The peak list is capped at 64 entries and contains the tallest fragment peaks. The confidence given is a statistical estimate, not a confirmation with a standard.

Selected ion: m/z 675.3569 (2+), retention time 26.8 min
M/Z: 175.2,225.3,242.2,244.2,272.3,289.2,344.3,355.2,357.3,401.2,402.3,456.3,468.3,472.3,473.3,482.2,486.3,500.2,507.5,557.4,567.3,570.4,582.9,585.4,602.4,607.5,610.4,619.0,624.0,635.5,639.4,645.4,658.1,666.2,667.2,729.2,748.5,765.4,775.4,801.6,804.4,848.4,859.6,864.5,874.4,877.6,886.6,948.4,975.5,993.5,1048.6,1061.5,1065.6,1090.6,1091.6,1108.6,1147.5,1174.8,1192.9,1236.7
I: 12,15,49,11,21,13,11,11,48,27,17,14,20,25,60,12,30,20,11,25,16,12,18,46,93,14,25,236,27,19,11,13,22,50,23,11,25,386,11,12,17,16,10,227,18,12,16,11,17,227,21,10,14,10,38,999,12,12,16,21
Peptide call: LKDEVYEAINR (very high, 99%)
Modifications: none; Calculated monoisotopic mass: 1348.6987 Da; Precursor error: +0.4 ppm; Share of listed intensity explained: 79%; Cleavages seen: 9 of 10; Observed mass: 1348.699 Da
Fragment assignments: 175.2 is y1 | 289.2 is y2 | 473.3 is y4 | 602.4 is y5 | 765.4 is y6 | 864.5 is y7 | 993.5 is y8 | 1108.6 is y9 | 1236.7 is y10 | 619.0 is y10++ | 242.2 is b2 | 357.3 is b3 | 486.3 is b4 | 585.4 is b5 | 748.5 is b6 | 272.3 is y2-NH3 | 1091.6 is y9-NH3 | 468.3 is b4-H2O | 557.4 is a5

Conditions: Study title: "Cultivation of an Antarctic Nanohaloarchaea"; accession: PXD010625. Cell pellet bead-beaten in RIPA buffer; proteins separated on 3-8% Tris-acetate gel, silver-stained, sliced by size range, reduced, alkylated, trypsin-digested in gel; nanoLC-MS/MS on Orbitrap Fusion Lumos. Recorded for this sample: run type: fraction series; organism: Candidatus Nanohaloarchaeum antarcticus with Halorubrum lacusprofundi (enrichment co-culture); material: cells (whole cell protein extract); extract: SDS-PAGE gel slice, in-gel trypsin digest; fraction: gel slice below 52 kDa. The digesting enzyme was trypsin. Spectrometer: Orbitrap Fusion Lumos. The fragment scans are low resolution (about ±0.5 m/z).